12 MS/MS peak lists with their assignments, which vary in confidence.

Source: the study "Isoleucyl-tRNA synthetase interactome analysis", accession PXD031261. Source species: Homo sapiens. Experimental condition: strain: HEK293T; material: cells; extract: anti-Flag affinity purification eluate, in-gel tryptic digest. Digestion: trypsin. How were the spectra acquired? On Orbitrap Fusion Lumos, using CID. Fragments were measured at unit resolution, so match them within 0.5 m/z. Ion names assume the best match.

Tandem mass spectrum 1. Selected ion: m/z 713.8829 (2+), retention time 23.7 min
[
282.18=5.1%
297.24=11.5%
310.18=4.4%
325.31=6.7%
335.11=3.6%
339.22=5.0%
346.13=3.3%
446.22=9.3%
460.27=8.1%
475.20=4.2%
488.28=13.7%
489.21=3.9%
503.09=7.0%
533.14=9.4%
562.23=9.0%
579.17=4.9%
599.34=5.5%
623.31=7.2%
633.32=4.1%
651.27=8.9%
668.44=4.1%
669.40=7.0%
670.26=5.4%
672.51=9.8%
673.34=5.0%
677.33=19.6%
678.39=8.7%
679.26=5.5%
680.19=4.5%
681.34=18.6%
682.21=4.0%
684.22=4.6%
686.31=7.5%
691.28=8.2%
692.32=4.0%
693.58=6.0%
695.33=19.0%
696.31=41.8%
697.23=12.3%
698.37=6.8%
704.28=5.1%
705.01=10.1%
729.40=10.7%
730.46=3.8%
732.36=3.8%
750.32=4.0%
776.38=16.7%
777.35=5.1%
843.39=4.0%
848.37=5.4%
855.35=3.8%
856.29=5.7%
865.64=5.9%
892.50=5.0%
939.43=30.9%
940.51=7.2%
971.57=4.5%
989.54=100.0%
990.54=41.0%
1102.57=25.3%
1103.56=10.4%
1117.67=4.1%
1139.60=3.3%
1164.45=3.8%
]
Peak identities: a3 at 282.18, b3 at 310.18, y4 at 446.22, y5 at 533.14, b6-NH3 at 681.34, b6-NH3 13C at 682.21, p-H2O++ at 705.01, y7 at 729.40, y7 13C at 730.46, y8 at 892.50, y9-H2O at 971.57, y9 at 989.54, y9 13C at 990.54, y10 at 1117.67
Peptide call: [Formyl]-APLKPYPVSPSDK
P(correct): 55%
Competing matches: anything else [45%]
Measured neutral mass: 1425.751 Da

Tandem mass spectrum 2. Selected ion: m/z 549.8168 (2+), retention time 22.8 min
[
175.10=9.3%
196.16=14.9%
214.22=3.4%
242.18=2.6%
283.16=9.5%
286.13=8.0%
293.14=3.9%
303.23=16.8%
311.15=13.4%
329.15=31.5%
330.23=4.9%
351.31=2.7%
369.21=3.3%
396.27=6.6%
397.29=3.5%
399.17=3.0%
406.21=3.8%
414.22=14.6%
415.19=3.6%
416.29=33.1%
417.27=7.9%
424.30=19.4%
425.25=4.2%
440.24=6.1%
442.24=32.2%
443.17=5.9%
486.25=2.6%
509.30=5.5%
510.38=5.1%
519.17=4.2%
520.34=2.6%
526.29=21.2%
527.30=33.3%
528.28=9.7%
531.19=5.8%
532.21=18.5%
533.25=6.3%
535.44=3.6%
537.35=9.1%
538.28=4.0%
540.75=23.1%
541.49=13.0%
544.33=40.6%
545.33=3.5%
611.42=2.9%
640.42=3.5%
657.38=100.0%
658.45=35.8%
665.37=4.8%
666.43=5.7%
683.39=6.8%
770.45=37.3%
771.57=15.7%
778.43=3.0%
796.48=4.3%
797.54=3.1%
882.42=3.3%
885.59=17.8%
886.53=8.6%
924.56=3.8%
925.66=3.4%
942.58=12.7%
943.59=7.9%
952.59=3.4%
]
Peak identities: y1 at 175.10, b2-H2O at 196.16, b2 at 214.22, y2-NH3 at 286.13, y2 at 303.23, b3-H2O at 311.15, b3 at 329.15, a4 at 414.22, y3 at 416.29, y3 13C at 417.27, b4-H2O at 424.30, b4 at 442.24, b4 13C at 443.17, y4-H2O at 526.29, y4-NH3 or a5 at 527.30, b5-H2O at 537.35, p-H2O++ at 540.75, y4 at 544.33, y4 13C at 545.33, y5-NH3 at 640.42, y5 at 657.38, y5 13C at 658.45, b6-H2O at 665.37, b6-NH3 at 666.43, b6 at 683.39, y6 at 770.45, y6 13C at 771.57, b7-H2O at 778.43, b7 at 796.48, y7 at 885.59, y7 13C at 886.53, y8 at 942.58, y8 13C at 943.59
Peptide call: [Formyl]-KGDIIQLQR
P(correct): 90%
Source protein: Bifunctional glutamate/proline--tRNA ligase (EPRS1, P07814)
Location: 666-674
Species: Homo sapiens
Measured neutral mass: 1097.619 Da

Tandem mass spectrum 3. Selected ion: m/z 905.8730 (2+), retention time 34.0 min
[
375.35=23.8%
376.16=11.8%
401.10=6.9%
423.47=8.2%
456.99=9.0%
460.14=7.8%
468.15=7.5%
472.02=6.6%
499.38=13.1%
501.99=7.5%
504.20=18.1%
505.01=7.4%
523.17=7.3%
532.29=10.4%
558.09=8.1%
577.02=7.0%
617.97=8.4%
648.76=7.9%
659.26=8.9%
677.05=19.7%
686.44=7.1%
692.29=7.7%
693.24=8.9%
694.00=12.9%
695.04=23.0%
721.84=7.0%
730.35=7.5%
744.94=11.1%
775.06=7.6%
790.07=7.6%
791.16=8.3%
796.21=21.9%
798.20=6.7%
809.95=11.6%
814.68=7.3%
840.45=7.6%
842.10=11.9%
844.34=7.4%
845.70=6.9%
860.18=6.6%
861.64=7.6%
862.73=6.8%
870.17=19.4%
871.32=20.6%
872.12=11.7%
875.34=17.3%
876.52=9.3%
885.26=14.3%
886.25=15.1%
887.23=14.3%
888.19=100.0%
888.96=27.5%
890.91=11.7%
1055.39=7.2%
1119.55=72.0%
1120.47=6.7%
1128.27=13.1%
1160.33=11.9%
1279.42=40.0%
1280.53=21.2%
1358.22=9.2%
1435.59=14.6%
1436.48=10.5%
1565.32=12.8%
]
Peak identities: y3 at 375.35, b3 at 376.16, y4 at 504.20, y4 13C at 505.01, b5 at 532.29, b6 at 692.29, y7 at 875.34, y7 13C at 876.52, y9 at 1119.55, y9 13C at 1120.47, y10 at 1279.42, y10 13C at 1280.53, y12 at 1435.59
Peptide call: FVEGVC[Carbamidomethyl]PFC[Trioxidation]GYEEAR
P(correct): 85%
Competing matches: anything else [15%]
Source protein: Methionine--tRNA ligase, cytoplasmic (MARS1, P56192)
Location: 400-414
Species: Homo sapiens
Measured neutral mass: 1809.731 Da

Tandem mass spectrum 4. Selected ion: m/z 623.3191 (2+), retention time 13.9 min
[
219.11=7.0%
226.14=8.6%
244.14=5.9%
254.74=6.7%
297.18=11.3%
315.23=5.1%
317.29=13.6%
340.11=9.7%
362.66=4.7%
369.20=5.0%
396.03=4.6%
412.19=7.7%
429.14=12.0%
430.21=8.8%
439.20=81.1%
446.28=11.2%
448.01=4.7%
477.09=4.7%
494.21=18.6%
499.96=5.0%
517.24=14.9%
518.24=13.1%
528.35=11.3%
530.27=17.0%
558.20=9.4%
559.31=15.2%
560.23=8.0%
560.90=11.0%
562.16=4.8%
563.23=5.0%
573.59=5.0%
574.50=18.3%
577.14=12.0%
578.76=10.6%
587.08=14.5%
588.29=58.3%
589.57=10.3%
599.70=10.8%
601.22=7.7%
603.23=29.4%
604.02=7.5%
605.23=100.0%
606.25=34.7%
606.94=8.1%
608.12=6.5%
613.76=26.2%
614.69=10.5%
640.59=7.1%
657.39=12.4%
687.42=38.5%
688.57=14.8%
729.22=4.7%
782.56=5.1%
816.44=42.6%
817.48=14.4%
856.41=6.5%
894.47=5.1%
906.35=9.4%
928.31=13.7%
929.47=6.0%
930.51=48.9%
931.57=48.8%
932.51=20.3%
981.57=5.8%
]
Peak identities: b3-H2O at 297.18, b3 at 315.23, y3 at 317.29, b4-H2O at 412.19, y4 at 446.28, y5 at 517.24, y10++ at 530.27, b5 at 559.31, y6 at 588.29, y7 at 687.42, y7 13C at 688.57, b7 at 729.22, b8-H2O at 782.56, y8 at 816.44, y8 13C at 817.48
Peptide call: ADKN[Deamidated]EVAAEVAK
P(correct): 95%
Source protein: Methionine--tRNA ligase, cytoplasmic (MARS1, P56192)
Location: 864-875
Species: Homo sapiens
Measured neutral mass: 1244.624 Da

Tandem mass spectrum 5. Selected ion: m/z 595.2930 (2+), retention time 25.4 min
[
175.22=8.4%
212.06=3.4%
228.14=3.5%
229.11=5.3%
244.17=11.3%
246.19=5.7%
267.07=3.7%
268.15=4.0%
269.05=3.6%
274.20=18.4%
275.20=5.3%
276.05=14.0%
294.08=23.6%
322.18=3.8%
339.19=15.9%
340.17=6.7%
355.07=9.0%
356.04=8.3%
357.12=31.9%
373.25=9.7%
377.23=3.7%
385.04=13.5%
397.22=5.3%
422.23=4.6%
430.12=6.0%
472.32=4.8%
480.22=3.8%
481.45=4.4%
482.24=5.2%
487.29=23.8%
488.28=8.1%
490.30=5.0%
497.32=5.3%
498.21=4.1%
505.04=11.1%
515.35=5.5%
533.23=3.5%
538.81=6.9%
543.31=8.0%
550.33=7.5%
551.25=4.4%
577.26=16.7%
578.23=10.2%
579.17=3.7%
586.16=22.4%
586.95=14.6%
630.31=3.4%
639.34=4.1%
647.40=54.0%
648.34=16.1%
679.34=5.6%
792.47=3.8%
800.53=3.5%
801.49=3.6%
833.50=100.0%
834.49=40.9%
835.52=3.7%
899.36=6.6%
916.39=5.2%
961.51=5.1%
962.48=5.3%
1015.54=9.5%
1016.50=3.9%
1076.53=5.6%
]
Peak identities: y1 at 175.22, b2-NH3 at 212.06, b2 at 229.11, y4++ at 244.17, y2 at 274.20, b3-H2O at 339.19, b3 at 357.12, y3 at 373.25, y7++ at 481.45, y4 at 487.29, y4 13C at 488.28, a4 at 515.35, y8++ at 538.81, b4 at 543.31, p-H2O++ at 586.16, y5-NH3 at 630.31, y5 at 647.40, y5 13C at 648.34, y6 at 833.50, y6 13C at 834.49, b7-NH3 at 899.36, b7 at 916.39, y7 at 961.51, b8 at 1015.54, b8 13C at 1016.50, y8 at 1076.53
Peptide call: LN[Deamidated]QWC[Carbamidomethyl]NVVR
P(correct): 95%
Source protein: Bifunctional glutamate/proline--tRNA ligase (EPRS1, P07814)
Location: 1144-1152
Species: Homo sapiens
Measured neutral mass: 1188.571 Da

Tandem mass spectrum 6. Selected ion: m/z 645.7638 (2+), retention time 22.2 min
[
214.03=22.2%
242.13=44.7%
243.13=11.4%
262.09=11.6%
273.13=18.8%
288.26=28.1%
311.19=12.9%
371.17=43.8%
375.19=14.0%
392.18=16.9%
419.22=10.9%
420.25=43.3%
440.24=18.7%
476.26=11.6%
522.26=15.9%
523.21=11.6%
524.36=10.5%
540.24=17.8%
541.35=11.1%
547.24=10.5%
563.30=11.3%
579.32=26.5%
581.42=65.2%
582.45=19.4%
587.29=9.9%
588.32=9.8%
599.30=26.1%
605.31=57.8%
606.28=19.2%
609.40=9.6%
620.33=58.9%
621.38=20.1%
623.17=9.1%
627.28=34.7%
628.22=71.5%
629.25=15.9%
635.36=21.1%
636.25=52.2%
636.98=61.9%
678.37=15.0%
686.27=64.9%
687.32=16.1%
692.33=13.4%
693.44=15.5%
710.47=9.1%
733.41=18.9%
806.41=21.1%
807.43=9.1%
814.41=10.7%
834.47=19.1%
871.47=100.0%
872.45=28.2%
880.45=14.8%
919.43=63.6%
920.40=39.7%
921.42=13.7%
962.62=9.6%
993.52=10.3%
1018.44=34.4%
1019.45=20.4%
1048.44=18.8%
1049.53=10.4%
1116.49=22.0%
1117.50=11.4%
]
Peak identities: b3 at 273.13, y2 at 288.26, a4 at 392.18, b4 at 420.25, b6-H2O at 587.29, y4 at 599.30, b6 at 605.31, b6 13C at 606.28, p-H2O++ at 636.98, y5 at 686.27, y5 13C at 687.32, b7 at 692.33, y6 at 814.41, b8-H2O at 834.47, y7 at 871.47, y7 13C at 872.45, y8 at 1018.44, y8 13C at 1019.45, b10 at 1116.49, b10 13C at 1117.50
Peptide call: GSQFGQSC[Carbamidomethyl]C[Trioxidation]LR
P(correct): 90%
Source protein: Bifunctional glutamate/proline--tRNA ligase (EPRS1, P07814)
Location: 329-339
Species: Homo sapiens
Measured neutral mass: 1289.513 Da

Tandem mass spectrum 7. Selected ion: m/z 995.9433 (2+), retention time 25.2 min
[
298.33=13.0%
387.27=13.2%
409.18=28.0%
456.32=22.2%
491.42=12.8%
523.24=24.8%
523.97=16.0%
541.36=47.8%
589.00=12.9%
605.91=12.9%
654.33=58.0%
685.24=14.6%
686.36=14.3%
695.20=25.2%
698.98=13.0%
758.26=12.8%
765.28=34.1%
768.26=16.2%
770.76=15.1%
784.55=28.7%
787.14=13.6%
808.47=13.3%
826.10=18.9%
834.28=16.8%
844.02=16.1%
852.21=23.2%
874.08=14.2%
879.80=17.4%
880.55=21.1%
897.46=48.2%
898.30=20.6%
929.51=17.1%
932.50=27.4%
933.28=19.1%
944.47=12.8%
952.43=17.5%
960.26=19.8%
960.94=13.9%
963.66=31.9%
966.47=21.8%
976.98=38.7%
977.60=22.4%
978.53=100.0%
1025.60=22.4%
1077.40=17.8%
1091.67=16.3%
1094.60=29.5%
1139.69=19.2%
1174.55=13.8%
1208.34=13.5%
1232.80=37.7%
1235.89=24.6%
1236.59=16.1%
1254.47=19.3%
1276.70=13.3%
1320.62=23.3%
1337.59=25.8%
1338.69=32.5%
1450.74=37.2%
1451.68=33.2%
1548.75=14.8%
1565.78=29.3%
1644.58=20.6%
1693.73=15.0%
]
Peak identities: y3-NH3 at 409.18, y4-H2O at 523.24, y4 at 541.36, y5 at 654.33, y7 at 897.46, y7 13C at 898.30, b8 at 966.47, y8 at 1025.60, b9 at 1094.60, y9 at 1139.69, y10-H2O at 1236.59, y10 at 1254.47, b11-NH3 at 1320.62, b11 at 1337.59, b12 at 1450.74, b12 13C at 1451.68, y12 or b13-NH3 at 1548.75, b13 at 1565.78, b14 at 1693.73
Peptide call: VTELFM[Oxidation]DNKNELDQC[Trioxidation]K
P(correct): 85%
Competing matches: anything else [15%]
Source protein: Kinesin-like protein KIF11 (KIF11, P52732)
Location: 436-451
Species: Homo sapiens
Measured neutral mass: 1989.872 Da

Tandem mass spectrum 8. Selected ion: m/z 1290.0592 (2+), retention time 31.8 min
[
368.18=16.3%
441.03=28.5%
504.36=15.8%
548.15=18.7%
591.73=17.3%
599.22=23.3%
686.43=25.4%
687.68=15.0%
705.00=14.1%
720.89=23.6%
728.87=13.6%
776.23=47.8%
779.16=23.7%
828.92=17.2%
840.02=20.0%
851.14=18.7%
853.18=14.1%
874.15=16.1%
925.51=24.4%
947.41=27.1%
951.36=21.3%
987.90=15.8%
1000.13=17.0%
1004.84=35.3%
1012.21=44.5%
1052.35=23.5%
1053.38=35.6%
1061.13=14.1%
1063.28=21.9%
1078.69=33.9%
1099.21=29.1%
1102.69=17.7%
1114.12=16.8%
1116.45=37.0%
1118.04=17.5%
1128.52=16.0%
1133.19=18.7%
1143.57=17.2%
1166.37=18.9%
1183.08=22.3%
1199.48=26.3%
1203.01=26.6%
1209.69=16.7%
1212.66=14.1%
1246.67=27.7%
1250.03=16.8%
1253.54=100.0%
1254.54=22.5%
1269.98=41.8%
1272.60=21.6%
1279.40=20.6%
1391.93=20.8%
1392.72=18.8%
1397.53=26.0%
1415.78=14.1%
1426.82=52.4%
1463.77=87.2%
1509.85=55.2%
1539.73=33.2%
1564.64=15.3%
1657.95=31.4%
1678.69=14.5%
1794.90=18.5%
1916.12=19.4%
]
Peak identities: y6 at 776.23, y14++ at 840.02, y8 at 1052.35, b19++ at 1078.69, b10-NH3 at 1099.21, b10 at 1116.45, y9 at 1166.37, y10 at 1253.54, y10 13C at 1254.54, y12 at 1463.77, y13 at 1564.64, y14 at 1678.69
Peptide call: VM[Oxidation]PFSTAC[Trioxidation]NTPLSNFESHQNYK
P(correct): 35%
Competing matches: anything else [65%]
Measured neutral mass: 2578.104 Da

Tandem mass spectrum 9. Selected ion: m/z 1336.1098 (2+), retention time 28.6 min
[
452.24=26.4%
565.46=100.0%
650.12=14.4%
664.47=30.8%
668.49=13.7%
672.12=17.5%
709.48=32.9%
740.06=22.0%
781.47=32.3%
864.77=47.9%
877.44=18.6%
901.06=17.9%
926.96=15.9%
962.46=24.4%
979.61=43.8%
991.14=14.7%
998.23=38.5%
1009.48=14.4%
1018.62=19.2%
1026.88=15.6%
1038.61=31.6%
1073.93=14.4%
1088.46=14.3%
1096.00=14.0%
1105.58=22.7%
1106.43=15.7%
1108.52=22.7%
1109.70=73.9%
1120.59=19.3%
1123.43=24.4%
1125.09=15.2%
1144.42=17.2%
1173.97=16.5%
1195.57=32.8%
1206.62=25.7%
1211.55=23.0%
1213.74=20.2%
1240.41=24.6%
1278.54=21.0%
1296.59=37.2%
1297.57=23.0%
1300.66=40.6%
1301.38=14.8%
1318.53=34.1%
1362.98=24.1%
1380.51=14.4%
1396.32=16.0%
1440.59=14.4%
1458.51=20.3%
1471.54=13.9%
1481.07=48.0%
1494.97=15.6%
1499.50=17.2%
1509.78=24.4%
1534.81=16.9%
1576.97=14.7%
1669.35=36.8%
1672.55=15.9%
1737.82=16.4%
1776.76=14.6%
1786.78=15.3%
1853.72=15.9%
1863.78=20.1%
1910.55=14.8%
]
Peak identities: y3 at 452.24, y4 at 565.46, y5 at 664.47, b6 at 668.49, b7 at 781.47, y7 at 864.77, b8-H2O at 877.44, y8-NH3 at 962.46, y8 at 979.61, b9 at 1009.48, b10-H2O at 1105.58, y9 at 1108.52, b10 at 1123.43, y10 at 1195.57, y11 at 1296.59, y11 13C at 1297.57, y15 at 1776.76
Peptide call: ERPTPSLNNNC[Trioxidation]TTSEDSLVLYNR
P(correct): 90%
Source protein: Bifunctional glutamate/proline--tRNA ligase (EPRS1, P07814)
Location: 734-756
Species: Homo sapiens
Measured neutral mass: 2670.205 Da

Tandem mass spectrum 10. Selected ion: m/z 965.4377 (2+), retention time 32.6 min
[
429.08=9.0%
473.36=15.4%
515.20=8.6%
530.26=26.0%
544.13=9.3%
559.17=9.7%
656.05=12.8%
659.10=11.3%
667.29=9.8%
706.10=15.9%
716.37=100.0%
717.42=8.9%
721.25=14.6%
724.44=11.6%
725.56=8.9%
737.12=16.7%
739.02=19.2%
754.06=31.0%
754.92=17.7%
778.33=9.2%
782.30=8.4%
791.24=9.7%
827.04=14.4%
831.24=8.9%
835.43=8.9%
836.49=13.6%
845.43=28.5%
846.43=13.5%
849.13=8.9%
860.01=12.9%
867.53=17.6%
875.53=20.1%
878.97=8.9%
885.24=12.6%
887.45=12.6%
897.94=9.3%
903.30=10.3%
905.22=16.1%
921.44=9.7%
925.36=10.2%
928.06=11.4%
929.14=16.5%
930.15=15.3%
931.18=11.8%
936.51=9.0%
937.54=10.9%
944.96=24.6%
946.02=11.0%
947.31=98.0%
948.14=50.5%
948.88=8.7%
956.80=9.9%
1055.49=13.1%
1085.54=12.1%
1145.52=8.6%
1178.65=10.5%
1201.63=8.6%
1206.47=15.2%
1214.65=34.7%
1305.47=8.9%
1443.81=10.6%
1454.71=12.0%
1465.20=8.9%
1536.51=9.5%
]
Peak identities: y4 at 473.36, y5 at 530.26, b5-H2O at 559.17, y7 at 716.37, y7 13C at 717.42, b6 at 724.44, y8 at 845.43, y8 13C at 846.43, b7 at 875.53, y10 at 1055.49, b9 at 1085.54, y11 at 1206.47, b10 at 1214.65, y13 at 1454.71
Peptide call: FSIQTM[Oxidation]C[Trioxidation]PIEGEGNIAR
P(correct): 90%
Source protein: Aminoacyl tRNA synthase complex-interacting multifunctional protein 2 (AIMP2, Q13155)
Location: 199-215
Species: Homo sapiens
Measured neutral mass: 1928.861 Da

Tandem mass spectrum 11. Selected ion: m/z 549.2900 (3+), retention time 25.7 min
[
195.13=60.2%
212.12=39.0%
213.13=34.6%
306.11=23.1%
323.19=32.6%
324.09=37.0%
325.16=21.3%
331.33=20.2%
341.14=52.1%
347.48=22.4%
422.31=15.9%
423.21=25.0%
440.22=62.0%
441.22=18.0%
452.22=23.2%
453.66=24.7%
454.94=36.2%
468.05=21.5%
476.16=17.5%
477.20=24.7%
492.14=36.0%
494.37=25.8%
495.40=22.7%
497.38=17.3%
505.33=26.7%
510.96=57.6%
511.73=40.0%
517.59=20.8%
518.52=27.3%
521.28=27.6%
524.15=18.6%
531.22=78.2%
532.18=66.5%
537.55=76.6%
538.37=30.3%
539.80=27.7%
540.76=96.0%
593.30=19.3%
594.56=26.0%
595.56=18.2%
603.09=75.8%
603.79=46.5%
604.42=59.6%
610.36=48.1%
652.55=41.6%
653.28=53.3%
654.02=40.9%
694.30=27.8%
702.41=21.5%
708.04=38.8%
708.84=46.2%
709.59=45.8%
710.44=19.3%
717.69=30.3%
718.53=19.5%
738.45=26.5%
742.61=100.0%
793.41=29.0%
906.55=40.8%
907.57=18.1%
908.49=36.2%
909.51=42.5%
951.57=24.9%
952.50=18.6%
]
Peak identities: b2 at 212.12, b3-H2O at 323.19, y3 at 331.33, b3 at 341.14, b4-H2O at 422.31, b4-NH3 at 423.21, b4 at 440.22, b4 13C at 441.22, y7++ at 454.94, b9++ at 468.05, y4 at 494.37, b5 at 497.38, b6-NH3 at 593.30, y10++ at 603.79, b6 at 610.36, y11++ at 653.28, y5-H2O at 694.30, b7 at 738.45, y6-H2O at 793.41, y7 at 908.49
Peptide call: NPEVGLKPVW[Dioxidation]YSPK
P(correct): 90%
Source protein: Bifunctional glutamate/proline--tRNA ligase (EPRS1, P07814)
Location: 536-549
Species: Homo sapiens
Measured neutral mass: 1644.848 Da

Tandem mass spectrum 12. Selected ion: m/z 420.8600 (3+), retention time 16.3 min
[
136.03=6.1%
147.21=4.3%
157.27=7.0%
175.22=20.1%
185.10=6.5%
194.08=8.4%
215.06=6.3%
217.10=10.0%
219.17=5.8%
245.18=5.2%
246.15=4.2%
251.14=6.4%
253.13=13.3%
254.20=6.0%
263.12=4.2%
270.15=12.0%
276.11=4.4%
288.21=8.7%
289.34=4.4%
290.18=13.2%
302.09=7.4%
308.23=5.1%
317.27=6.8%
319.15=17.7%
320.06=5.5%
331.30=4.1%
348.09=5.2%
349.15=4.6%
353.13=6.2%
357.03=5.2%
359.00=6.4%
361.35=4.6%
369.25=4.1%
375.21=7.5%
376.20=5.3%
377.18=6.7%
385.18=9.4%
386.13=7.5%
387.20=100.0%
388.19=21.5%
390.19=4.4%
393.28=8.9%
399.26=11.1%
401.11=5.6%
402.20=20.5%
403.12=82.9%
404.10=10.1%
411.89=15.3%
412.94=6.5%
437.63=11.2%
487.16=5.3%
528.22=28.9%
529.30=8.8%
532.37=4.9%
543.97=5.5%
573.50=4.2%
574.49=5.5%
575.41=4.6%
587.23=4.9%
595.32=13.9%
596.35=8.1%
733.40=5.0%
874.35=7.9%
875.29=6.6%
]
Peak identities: y1 at 175.22, b5++ at 251.14, b3-H2O at 270.15, b3 at 288.21, y2 at 290.18, b4-H2O at 369.25, b7++ at 385.18, b4 at 387.20, y7++ at 437.63, y7 at 874.35
Peptide call: SVTVNHMSDN[Deamidated]R
P(correct): 80%
Competing matches: SVTVN[Deamidated]HMSDNR [15%]
The fragments leave the site open.
Source protein: Bridge-like lipid transfer protein family member 3B (BLTP3B, A0JNW5)
Location: 922-932
Species: Homo sapiens
Measured neutral mass: 1259.558 Da